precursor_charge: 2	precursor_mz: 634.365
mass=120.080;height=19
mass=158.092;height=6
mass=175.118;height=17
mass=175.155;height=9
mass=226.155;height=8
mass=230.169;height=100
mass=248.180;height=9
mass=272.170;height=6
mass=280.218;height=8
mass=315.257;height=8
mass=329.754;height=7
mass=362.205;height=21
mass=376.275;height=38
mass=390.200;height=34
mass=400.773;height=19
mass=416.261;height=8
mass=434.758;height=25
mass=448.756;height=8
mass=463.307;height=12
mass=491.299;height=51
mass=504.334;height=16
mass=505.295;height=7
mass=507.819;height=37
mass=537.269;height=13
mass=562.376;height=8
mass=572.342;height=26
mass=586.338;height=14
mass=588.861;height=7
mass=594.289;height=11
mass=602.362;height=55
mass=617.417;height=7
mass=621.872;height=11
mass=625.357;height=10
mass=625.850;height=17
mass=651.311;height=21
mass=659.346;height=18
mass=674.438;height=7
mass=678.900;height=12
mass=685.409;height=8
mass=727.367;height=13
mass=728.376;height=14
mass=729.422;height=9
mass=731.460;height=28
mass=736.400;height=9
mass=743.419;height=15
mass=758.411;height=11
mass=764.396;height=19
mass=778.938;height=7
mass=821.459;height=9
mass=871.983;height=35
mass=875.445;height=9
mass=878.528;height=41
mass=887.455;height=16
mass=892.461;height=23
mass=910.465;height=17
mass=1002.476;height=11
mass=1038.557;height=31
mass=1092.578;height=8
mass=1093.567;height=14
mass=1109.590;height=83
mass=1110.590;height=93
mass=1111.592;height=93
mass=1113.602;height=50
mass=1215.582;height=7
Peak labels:
ion	m/z
immonium F	120.080
tag ion	230.169
a1	362.205
y1	376.275
b1	390.200
y2	504.334
b2	537.269
b3	594.289
y3	617.417
precursor-H2O^2	625.357
precursor-NH3^2	625.850
b4	651.311
y4	674.438
y5	731.460
a5	736.400
b5	764.396
y6	878.528
b6	892.461
Peptide: (tmt)-C(cam)FGGLQK(tmt)
How sure: very high
Next best: none
Formula: C51[13C]8H96N12[15N]2O14S | Monoisotopic mass: 1266.7160 Da | Bonds covered: 6 of 6 | Protein match: S-formylglutathione hydrolase (ESD, A0ABI7ZFB1) | Position in protein: 11-17 | Protein's organism: Felis catus | Neutral mass: 1266.715 Da | Order taken from the database: none

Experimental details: Taxonomy: Felis catus. Recorded for this sample: material: kidney cortex. Peptides were produced with trypsin as the protease. Acquired on Orbitrap Fusion Lumos.